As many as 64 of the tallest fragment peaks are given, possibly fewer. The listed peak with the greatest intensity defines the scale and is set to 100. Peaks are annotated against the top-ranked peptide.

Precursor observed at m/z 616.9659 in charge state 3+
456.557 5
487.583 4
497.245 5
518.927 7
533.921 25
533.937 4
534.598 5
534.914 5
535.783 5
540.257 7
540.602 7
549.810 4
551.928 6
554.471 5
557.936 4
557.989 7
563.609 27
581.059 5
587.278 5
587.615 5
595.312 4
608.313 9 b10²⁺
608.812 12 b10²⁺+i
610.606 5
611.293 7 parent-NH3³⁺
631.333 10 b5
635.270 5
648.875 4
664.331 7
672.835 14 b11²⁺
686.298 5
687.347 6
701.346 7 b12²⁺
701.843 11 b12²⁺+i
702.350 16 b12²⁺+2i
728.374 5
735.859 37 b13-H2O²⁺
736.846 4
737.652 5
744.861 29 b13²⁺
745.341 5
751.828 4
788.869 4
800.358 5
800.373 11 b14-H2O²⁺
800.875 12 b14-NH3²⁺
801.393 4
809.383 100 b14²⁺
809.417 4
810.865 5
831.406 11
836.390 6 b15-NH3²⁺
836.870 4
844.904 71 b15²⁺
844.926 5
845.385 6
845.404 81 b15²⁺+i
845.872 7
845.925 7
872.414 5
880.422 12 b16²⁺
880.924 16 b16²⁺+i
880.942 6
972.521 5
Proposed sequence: FHKAFLEVNEEGSEAAA - 99%
Mass error: +3.7 ppm; Intensity explained: 62%; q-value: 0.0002

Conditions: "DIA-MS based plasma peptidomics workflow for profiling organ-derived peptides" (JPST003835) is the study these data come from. Sample source (organism): Mus musculus. Experimental condition: material: liver; extract: endogenous peptide extract. No digest: the peptides were measured without adding a protease. Acquisition was done on timsTOF HT.